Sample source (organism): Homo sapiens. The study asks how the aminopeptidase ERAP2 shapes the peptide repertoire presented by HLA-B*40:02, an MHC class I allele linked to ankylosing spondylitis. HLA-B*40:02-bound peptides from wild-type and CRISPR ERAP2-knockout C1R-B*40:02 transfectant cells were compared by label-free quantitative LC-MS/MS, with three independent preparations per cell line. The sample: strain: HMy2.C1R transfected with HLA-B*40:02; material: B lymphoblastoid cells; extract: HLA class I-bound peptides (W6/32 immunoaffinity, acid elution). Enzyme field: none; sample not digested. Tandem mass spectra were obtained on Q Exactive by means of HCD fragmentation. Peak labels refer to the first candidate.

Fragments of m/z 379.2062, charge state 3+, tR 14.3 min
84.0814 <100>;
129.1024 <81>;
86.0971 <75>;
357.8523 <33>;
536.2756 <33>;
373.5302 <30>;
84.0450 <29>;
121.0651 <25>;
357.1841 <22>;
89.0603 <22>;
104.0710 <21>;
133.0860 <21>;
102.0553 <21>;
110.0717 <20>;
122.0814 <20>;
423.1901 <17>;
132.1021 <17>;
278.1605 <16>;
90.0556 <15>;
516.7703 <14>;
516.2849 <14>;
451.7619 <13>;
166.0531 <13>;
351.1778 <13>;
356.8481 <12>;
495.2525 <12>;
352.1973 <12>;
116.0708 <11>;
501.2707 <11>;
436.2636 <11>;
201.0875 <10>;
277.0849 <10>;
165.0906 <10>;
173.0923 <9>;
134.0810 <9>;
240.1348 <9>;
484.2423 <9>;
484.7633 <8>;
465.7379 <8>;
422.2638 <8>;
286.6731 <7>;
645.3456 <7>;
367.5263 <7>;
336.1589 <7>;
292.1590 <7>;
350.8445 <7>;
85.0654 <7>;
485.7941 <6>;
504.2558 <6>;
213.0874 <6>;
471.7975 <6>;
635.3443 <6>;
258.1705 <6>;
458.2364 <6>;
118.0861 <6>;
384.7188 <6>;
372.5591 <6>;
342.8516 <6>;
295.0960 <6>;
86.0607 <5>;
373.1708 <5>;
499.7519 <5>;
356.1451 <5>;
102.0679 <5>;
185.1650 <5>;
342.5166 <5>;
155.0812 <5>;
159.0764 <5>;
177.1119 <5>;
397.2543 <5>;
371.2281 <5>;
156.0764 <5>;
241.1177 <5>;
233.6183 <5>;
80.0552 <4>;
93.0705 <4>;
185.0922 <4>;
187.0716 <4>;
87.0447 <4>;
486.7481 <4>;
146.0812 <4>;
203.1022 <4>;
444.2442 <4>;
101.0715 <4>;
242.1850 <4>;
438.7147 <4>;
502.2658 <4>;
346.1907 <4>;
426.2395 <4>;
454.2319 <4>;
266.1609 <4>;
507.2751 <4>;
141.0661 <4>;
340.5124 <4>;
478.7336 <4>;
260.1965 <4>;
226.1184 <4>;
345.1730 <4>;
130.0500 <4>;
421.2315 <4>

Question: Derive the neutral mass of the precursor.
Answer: 1134.597 Da, which is the difference m/z − 1.00728 multiplied by 3.

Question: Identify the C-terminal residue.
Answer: It is methionine (M).

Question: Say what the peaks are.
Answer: 166.05 [y1 +M[Oxidation]], 295.10 [y2 +E], 423.19 [y3 +K], 536.28 [y4 +I], 635.34 [y5 +V], 504.26 [y8++ +EDK], 373.17 [b3 +KED], 501.27 [b4 +K], 277.08 [y2-H2O], 495.25 [y8-H2O++], 240.13 [b2-H2O], 241.12 [b2-NH3], 121.07 [b2-NH3++], 356.15 [b3-NH3], 484.24 [b4-NH3], 292.16 [b5-NH3++], 345.17 [a3], 373.53 [p-NH3+++], 371.23 [int. IKE], 84.05 [immonium E-H2O], 84.08 [immonium K-NH3], 86.10 [immonium L/I], 102.06 [immonium E]

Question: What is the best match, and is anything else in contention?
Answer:
1. KEDKVIKEM[Oxidation] (99%)

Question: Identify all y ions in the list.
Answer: y1, y2, y3, y4, y5 and y8.

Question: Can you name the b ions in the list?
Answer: b3 and b4.

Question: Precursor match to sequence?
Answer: Expected m/z 379.2058; deviation +1.2 ppm.

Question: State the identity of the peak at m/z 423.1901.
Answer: At m/z 423.1901: y3, corresponding to the last 3 residues (KEM), charge 1+.